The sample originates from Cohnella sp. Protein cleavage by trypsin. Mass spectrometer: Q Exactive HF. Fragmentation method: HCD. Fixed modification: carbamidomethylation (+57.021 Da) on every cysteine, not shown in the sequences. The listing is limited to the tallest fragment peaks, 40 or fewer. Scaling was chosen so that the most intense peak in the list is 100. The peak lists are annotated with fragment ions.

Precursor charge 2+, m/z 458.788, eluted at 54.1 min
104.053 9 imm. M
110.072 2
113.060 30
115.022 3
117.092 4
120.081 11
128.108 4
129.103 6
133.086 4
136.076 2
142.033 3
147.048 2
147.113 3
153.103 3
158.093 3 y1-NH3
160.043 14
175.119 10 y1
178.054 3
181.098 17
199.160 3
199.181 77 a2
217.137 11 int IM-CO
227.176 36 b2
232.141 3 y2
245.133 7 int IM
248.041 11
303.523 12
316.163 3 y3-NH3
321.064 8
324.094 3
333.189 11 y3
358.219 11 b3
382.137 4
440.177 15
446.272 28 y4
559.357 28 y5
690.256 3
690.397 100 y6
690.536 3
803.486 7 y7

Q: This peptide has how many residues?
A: Length: 8 residues.

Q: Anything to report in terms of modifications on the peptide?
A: No, none to report.

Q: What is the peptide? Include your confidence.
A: LIMLLTGR (0.99)

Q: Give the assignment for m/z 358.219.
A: At m/z 358.219: b3, corresponding to the first 3 residues (LIM), charge 1+.